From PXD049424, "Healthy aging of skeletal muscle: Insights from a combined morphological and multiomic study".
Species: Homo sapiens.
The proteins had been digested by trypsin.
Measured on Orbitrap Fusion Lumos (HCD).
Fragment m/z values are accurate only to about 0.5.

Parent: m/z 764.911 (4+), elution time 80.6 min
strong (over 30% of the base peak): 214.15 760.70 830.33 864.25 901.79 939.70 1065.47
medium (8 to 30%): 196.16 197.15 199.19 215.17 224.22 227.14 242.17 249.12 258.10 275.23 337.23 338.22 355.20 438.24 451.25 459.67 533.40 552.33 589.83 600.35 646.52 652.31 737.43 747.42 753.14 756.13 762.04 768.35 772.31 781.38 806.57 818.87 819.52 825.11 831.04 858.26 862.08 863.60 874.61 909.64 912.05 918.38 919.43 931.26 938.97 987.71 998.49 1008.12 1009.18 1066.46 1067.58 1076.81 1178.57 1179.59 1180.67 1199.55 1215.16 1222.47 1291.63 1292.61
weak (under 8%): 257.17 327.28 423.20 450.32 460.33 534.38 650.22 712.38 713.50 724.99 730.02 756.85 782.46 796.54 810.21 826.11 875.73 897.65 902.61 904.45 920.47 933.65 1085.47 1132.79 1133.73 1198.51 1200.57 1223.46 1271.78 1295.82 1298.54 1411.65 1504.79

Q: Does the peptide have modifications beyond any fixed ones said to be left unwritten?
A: Yes. Modification list: carbamidomethylation on C19.

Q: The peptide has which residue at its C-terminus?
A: Arginine, i.e. R.

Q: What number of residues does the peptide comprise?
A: Peptide length = 27 residues.

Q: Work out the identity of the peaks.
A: [(197.15, "a2"), (275.23, "b6^2"), (338.22, "b3"), (459.67, "b10^2 or y7^2"), (737.43, "y18^3"), (760.70, "precursor-H2O^4"), (762.04, "y12^2"), (768.35, "b15^2"), (818.87, "b16^2"), (830.33, "b9-NH3"), (918.38, "y7 or b10"), (1504.79, "y12-H2O")]

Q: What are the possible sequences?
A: SHLPGGKAVAQFVLETEDC(+57.02)VFIKELLR - very likely, 85%; or none of these - long shot, 15%

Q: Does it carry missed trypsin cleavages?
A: 2, on the C-terminal side of K7 and K23.

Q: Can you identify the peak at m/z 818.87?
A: Identity of m/z 818.87: b16^2 - the first 16 residues (SHLPGGKAVAQFVLET), charge 2+.

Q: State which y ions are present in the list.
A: y12 and y18.

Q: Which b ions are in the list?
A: b3, b6, b15 and b16.